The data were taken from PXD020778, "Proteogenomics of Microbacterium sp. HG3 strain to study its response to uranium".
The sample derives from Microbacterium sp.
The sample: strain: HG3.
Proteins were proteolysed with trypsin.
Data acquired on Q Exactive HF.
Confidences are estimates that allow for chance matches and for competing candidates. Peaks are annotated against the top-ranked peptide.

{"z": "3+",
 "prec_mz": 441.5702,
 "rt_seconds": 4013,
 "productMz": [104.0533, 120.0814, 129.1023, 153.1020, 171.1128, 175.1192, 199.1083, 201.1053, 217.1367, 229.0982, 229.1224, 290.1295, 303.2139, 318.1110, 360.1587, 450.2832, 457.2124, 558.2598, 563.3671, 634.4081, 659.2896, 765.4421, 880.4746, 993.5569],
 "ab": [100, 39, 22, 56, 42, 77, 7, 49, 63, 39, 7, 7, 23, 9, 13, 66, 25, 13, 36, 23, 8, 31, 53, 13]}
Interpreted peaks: 104.05 is imm. M, 120.08 is imm. F, 171.11 is a2, 175.12 is y1, 199.11 is b2, 303.21 is y2, 318.11 is DMA internal, 360.16 is MLD internal, 450.28 is y3, 457.21 is PMLD internal, 558.26 is b5, 563.37 is y4, 634.41 is y5, 659.29 is PMLDMA internal, 765.44 is y6, 880.47 is y7, 993.56 is y8
Proposed peptide: TPMLDMALFKR
P(correct): 99%
Other contenders: none
Modified residues: none; Order taken from the database: T1-P2